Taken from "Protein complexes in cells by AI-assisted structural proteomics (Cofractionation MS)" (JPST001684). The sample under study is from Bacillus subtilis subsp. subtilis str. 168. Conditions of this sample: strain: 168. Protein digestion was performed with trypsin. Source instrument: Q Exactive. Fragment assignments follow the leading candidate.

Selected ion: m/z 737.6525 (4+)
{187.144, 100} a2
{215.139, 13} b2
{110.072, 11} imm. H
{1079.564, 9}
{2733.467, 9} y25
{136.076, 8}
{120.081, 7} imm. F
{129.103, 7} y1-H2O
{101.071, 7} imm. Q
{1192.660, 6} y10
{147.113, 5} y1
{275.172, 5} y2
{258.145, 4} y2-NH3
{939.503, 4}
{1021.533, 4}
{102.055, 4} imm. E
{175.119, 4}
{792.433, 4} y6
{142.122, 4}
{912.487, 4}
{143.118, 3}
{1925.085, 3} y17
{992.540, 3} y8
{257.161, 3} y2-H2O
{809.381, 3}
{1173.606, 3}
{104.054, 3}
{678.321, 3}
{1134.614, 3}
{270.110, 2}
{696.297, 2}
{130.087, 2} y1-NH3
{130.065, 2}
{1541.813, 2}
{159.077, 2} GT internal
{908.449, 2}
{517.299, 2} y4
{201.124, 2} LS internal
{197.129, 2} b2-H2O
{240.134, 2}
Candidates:
1) TIGTEAAEHLVLLVNGHLSSIFQEIQK (probable, 90%)
Molecular formula: C132H215N35O41; Matched intensity: 75%; From protein: DNA polymerase III subunit delta (holA, P54459); Species: Bacillus subtilis; Observed mass: 2946.581 Da; Order taken from the database: T1-I2, G3-L10, V11-H17, L18-S19, S20-I21, F22-Q23, E24-I25